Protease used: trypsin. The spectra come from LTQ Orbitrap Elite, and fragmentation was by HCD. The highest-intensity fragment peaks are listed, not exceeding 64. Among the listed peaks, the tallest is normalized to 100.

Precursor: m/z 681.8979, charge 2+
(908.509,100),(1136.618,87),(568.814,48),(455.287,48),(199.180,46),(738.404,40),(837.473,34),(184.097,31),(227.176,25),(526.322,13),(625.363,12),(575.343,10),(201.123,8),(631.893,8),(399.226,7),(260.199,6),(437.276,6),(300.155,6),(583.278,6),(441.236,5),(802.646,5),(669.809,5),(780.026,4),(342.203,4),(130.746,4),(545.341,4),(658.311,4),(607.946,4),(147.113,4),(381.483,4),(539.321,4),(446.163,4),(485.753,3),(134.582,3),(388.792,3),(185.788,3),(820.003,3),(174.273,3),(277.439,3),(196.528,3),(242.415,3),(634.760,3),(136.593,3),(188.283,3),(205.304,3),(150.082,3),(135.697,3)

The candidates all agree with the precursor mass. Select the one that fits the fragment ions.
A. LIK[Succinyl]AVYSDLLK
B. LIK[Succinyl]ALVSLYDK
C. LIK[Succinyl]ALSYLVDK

It is A, LIK[Succinyl]AVYSDLLK. The counts of b and y ions that match are 12 for A, 9 for B and 9 for C.

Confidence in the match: confident
Interpreted peaks: 147.11 (y1), 199.18 (a2), 227.18 (b2), 260.20 (y2), 300.16 (internal K[Succinyl]A), 342.20 (internal IK[Succinyl]), 399.23 (internal K[Succinyl]AV), 437.28 (b3-H2O), 455.29 (b3), 526.32 (b4), 568.81 (y9^2), 575.34 (y5), 625.36 (y10^2), 738.40 (y6), 837.47 (y7), 908.51 (y8), 1136.62 (y9)